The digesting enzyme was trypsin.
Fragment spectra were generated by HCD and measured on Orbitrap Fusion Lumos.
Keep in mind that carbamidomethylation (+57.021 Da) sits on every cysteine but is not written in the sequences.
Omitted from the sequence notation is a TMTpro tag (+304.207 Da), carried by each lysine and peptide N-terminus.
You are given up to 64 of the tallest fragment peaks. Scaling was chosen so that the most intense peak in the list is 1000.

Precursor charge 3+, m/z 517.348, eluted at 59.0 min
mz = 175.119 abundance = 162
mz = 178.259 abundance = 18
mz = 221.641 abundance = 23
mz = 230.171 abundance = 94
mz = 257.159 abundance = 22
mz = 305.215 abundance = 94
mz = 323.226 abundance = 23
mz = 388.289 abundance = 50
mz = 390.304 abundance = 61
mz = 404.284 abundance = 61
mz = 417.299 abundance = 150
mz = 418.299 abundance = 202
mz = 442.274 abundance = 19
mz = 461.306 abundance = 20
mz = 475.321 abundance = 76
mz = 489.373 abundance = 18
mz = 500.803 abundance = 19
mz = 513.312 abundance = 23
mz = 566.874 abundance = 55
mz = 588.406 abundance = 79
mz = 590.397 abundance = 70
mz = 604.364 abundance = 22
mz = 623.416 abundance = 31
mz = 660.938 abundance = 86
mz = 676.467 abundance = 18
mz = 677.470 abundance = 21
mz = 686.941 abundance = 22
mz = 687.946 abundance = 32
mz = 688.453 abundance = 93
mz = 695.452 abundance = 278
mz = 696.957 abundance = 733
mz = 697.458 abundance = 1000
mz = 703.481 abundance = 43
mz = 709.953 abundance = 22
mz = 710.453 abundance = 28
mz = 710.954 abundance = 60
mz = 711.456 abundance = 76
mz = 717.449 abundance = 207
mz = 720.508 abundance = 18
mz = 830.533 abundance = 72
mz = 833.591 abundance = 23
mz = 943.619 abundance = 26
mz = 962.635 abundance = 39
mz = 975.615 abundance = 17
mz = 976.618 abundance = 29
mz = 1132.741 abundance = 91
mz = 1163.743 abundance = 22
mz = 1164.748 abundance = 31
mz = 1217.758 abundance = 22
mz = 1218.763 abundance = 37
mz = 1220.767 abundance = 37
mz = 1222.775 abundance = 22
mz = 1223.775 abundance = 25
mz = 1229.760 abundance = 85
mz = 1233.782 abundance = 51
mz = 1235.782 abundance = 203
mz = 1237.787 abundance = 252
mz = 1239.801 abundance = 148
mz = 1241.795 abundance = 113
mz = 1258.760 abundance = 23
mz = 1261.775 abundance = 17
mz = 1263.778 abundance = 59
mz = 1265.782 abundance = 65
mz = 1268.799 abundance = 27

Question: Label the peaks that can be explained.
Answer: 175.119 y1, 720.508 y3, 833.591 y4, 417.299 y4++, 962.635 y5, 1132.741 y7, 566.874 y7++, 418.299 b1, 475.321 b2, 588.406 b3, 717.449 b4, 830.533 b5, 943.619 b6, 590.397 y2-NH3, 703.481 y3-NH3, 390.304 a1, 305.215 intact tag

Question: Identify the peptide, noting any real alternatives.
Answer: IGIEIIKR - 0.99

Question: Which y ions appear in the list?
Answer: y1, y3, y4, y5 and y7.

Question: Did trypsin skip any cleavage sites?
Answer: Number missed: 1, directly after K7.

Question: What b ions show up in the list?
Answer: b1, b2, b3, b4, b5 and b6.

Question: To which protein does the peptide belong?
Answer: 60 kDa heat shock protein, mitochondrial (Hspd1, P63038), residues 463 to 470.